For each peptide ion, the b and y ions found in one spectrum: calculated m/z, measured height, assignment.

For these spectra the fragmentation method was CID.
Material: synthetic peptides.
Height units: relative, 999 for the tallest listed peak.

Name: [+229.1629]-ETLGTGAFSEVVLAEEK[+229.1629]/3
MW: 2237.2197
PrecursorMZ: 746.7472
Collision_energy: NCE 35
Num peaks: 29
359.2128 54 b1
376.2757 678 y1
459.2789 36 y6++
460.2605 54 b2
505.3183 607 y2
508.8131 18 y7++
573.3445 107 b3
630.3660 36 b4
634.3609 999 y3
690.3846 89 y10++
705.3980 731 y4
725.9032 143 y11++
731.4137 232 b5
788.4351 54 b6
804.9377 36 y13++
818.4821 285 y5
833.4485 18 y14++
859.4723 125 b7
889.9905 18 y15++
917.5505 89 y6
940.5143 36 y16++
1006.5406 161 b8
1016.6190 89 y7
1093.5728 36 b9
1145.6615 36 y8
1222.6154 89 b10
1321.6837 71 b11
1420.7521 89 b12
1604.8733 18 b14

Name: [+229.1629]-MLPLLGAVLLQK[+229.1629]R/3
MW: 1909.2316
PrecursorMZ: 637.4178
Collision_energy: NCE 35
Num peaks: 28
330.7213 20 y3++
361.2107 300 b1
387.2634 20 y4++
443.8054 30 y5++
474.2948 410 b2
493.3396 30 y6++
528.8582 20 y7++
532.3768 30 y2
557.3689 80 y8++
571.3475 30 b3
613.9109 100 y9++
660.4354 50 y3
670.4530 40 y10++
684.4316 120 b4
718.9794 999 y11++
773.5195 70 y4
775.5214 150 y12++
797.5156 40 b5
854.5371 70 b6
868.5673 150 b12++
886.6036 60 y5
925.5742 120 b7
985.6720 30 y6
1024.6427 60 b8
1113.7306 40 y8
1137.7267 20 b9
1226.8146 10 y9
1436.9514 10 y11

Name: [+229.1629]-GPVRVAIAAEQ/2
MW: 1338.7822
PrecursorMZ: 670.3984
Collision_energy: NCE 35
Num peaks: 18
287.1917 20 b1
347.1561 10 y3
405.2634 40 b6++
418.1932 10 y4
461.8054 80 b7++
483.3128 50 b3
497.3240 140 b8++
532.8425 210 b9++
597.3638 999 b10++
639.4139 20 b4
738.4824 10 b5
809.5195 40 b6
857.4839 10 y8
922.6036 80 b7
993.6407 70 b8
1053.6051 50 y10
1064.6777 90 b9
1193.7203 100 b10

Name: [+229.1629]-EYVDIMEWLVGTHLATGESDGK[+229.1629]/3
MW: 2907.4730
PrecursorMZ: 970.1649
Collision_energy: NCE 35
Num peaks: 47
359.2128 57 b1
376.2757 253 y1
382.7030 11 y5++
433.2972 505 y2
522.2761 69 b2
548.3242 69 y3
553.7982 23 y9++
621.3445 92 b3
622.3276 138 y10++
635.3562 253 y4
672.8515 57 y11++
701.3622 126 y12++
736.3715 459 b4
750.8964 103 y13++
764.3987 161 y5
807.4385 103 y14++
821.4202 448 y6
849.4556 310 b5
900.4781 218 y15++
901.9529 287 b13++
922.4679 562 y7
958.4949 264 b14++
980.4960 195 b6
993.5050 999 y8
1030.5197 80 y17++
1044.5374 172 b16++
1073.0481 80 b17++
1087.0616 103 y18++
1106.5891 471 y9
1109.5386 746 b7
1137.5693 264 b18++
1144.5752 69 y19++
1181.0853 57 b19++
1194.1094 46 y20++
1238.5989 459 b20++
1243.6479 218 y10
1267.1095 103 b21++
1275.6410 80 y21++
1295.6179 207 b8
1344.6957 92 y11
1401.7172 218 y12
1408.7020 230 b9
1500.7855 69 y13
1507.7704 218 b10
1564.7919 80 b11
1613.8696 11 y14
1665.8396 92 b12

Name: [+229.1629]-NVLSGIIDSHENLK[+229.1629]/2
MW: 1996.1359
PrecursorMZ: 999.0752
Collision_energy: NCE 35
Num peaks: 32
344.2131 170 b1
376.2757 160 y1
443.2816 240 b2
489.3598 100 y2
556.3656 270 b3
603.4027 240 y3
643.3976 150 b4
697.8775 20 b11++
700.4191 230 b5
721.3961 10 y11++
732.4453 170 y4
754.8990 80 b12++
777.9381 20 y12++
811.4410 40 b13++
813.5032 340 b6
827.4723 50 y13++
869.5042 140 y5
926.5872 250 b7
956.5363 999 y6
1041.6141 779 b8
1071.5632 280 y7
1128.6462 100 b9
1184.6472 340 y8
1265.7051 70 b10
1297.7313 80 y9
1354.7528 220 y10
1394.7477 130 b11
1441.7848 250 y11
1508.7906 60 b12
1554.8689 150 y12
1621.8748 70 b13
1653.9373 50 y13

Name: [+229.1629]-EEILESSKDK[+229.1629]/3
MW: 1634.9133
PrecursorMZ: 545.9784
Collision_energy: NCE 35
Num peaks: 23
188.6415 10 y1++
310.2025 140 y3++
353.7185 110 y4++
359.2128 30 b1
376.2757 679 y1
397.2345 420 y5++
461.7558 60 y6++
488.2554 120 b2
491.3027 999 y2
518.2978 130 y7++
573.3162 30 b8++
574.8398 60 y8++
601.3395 290 b3
619.3976 200 y3
630.8297 220 b9++
639.3611 60 y9++
706.4297 120 y4
714.4235 350 b4
793.4617 100 y5
843.4661 420 b5
922.5043 40 y6
930.4982 130 b6
1017.5302 120 b7

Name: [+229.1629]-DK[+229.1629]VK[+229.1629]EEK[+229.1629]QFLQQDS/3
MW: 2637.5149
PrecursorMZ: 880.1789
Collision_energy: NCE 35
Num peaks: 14
345.1971 400 b1
579.8943 400 b4++
644.4156 800 b5++
708.9369 999 b6++
801.5234 600 b3
887.5659 400 b7++
919.5067 200 y11++
951.5952 999 b8++
1025.1294 600 b9++
1081.6714 800 b10++
1145.7007 600 b11++
1147.6698 999 y13++
1222.6630 400 y8
1351.7056 200 y9

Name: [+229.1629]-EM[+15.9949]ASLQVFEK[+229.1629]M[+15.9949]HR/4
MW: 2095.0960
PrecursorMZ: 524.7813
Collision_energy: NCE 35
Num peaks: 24
175.1190 20 y1
230.1103 20 y3++
312.1779 10 y2
359.2128 30 b1
364.8656 80 y6+++
397.8884 110 y7+++
408.7392 70 y4++
440.5746 110 y8+++
459.2133 30 y3
473.2605 150 y5++
478.2693 130 y9+++
506.2482 100 b2
507.2799 90 y10+++
546.7947 919 y6++
577.2853 140 b3
596.3289 949 y7++
641.3354 50 b12+++
660.3582 999 y8++
664.3173 280 b4
716.9003 300 y9++
760.4163 60 y10++
777.4014 120 b5
905.4600 100 b6
1004.5284 10 b7

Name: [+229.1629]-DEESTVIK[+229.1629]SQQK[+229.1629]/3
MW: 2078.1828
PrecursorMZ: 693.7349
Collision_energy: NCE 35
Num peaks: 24
345.1971 370 b1
376.2757 444 y1
474.2397 444 b2
504.3343 296 y2
538.8450 444 y5++
595.3871 740 y6++
603.2823 555 b3
632.3929 333 y3
644.9213 296 y7++
680.8898 851 b8++
719.4249 925 y4
724.4059 370 b9++
738.9611 999 y9++
788.4351 629 b10++
791.3621 296 b5
803.4824 703 y10++
852.4644 555 b11++
868.0037 925 y11++
890.4305 407 b6
1003.5145 222 b7
1076.6829 148 y5
1189.7668 148 y6
1360.7725 37 b8
1447.8044 37 b9

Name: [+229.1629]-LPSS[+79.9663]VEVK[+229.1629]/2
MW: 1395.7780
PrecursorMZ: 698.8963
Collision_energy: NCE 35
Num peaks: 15
343.2543 539 b1
376.2757 250 y1
440.3070 30 b2
475.3441 190 y2
479.2464 40 y6++
527.3391 70 b3
527.7728 40 y7++
604.3867 999 y3
703.4551 60 y4
793.4058 20 b5
870.4535 30 y5
922.4484 80 b6
957.4855 140 y6
1021.5168 110 b7
1054.5383 300 y7

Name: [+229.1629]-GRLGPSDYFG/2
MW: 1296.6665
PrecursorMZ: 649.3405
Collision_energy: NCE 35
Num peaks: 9
399.2452 10 b6++
443.2928 20 b2
456.7587 999 b7++
538.2903 120 b8++
611.8245 170 b9++
613.3983 20 b4
855.3883 10 y8
912.5101 30 b7
1075.5734 20 b8

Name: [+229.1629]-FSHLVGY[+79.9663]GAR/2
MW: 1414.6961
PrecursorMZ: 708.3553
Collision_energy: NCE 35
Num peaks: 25
246.1561 30 y2
302.1180 20 y5++
303.1775 100 y3
377.2386 709 b1
407.2447 50 b5++
435.7554 200 b6++
464.2707 529 b2
476.7237 40 y8++
520.2397 100 y9++
546.2072 200 y4
557.2702 190 b7++
585.7809 330 b8++
601.3296 999 b3
603.2286 969 y5
621.2995 300 b9++
702.2971 380 y6
714.4136 549 b4
813.4821 919 b5
815.3811 729 y7
870.5035 130 b6
952.4401 679 y8
1039.4720 859 y9
1113.5332 130 b7
1170.5547 100 b8
1241.5918 460 b9